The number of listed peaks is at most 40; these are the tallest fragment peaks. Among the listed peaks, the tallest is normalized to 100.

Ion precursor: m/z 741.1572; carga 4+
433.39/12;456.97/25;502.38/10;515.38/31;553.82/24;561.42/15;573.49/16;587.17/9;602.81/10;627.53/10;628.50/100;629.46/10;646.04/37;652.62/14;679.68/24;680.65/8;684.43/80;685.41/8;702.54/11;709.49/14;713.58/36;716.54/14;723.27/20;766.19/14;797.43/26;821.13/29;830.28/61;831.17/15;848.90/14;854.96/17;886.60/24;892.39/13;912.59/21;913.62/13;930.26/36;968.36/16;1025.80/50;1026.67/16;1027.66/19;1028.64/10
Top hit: (tmt)-IYHDPLHGAIALQFEDPLEATLIR (99%)
Chemical formula: C134[13C]4H214N33[15N]O38 | Explained intensity: 55% | Cleavages seen: 9 of 23 | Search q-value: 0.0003 | Observed mass: 2960.600 Da
Peak annotations:
y4	502.38
y5 +A	573.49
y6 +E	702.54
y8 +PL	912.59
y8 2+	456.97
y9 +D	1027.66
y11 2+ +FE	652.62
b11 2+	709.49
b12 2+ +L	766.19
b13 2+ +Q	830.28
b15 3+ +FE	646.04
b16 2+ +D	1025.80
b23 3+	930.26
b16 3+ or y6-H2O	684.43
y12 2+ or b17 3+	716.54
y7-H2O or b19 3+	797.43
b13-H2O 2+ or b20 3+	821.13
b15 2+ or b6	968.36
y8 isotope	913.62
y9 isotope	1028.64

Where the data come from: Origin (species): Synechococcus elongatus PCC 7942 = FACHB-805. Recorded for this sample: strain: PCC 7942; time: dawn; extract: insoluble pellet fraction. Digestion was done with trypsin. Instrument: Orbitrap Fusion Lumos (fragmentation by CID). Fragment tolerance: 0.5 m/z.